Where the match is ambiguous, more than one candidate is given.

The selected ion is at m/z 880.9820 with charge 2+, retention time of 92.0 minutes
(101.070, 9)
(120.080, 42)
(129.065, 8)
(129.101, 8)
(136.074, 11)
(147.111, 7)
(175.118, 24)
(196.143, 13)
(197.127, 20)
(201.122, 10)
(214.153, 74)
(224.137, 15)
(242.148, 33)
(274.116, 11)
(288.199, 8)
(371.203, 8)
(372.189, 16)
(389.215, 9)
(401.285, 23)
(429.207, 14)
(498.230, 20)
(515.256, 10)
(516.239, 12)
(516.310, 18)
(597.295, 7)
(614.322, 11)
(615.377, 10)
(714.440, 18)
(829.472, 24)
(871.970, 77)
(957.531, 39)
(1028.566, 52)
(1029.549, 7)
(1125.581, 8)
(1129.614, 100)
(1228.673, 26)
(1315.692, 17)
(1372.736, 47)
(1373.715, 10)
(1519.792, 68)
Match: QIFGSVTAQDVVDIIR
Probability: 0.99
Alternatives: -
Mods: none
Share of listed intensity explained: 84%
Bond coverage: 13 of 15
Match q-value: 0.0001
Taxon: Marchantia polymorpha
Precursor neutral mass: 1759.949 Da
Residues whose order the peaks leave open: Q1-I2, G4-S5
Annotated peaks: 101.070: a1, 120.080: immonium F, 175.118: y1, 201.122: internal VT, 214.153: a2, 224.137: b2-H2O, 242.148: b2, 288.199: y2, 371.203: b3-H2O, 372.189: b3-NH3, 389.215: b3, 401.285: y3, 429.207: b4-NH3, 515.256: b5-H2O, 516.239: b5-NH3, 516.310: y4, 614.322: b6-H2O, 615.377: y5, 714.440: y6, 829.472: y7, 871.970: precursor-H2O 2+, 957.531: y8, 1028.566: y9, 1129.614: y10, 1228.673: y11, 1372.736: y13, 1519.792: y14

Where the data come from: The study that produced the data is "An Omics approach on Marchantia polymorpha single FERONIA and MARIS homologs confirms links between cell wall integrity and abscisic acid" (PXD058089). In terms of species, the sample is from Marchantia polymorpha. Conditions of this sample: run type: fraction series; material: thallus with rhizoids; pooled conditions: Tak-1, Tak-2, Mpfer-1, Mpmri-1; extract: strong cation exchange fractionation; fraction: SCX fraction 6. Digestion: trypsin. Acquired on Q Exactive Plus with HCD.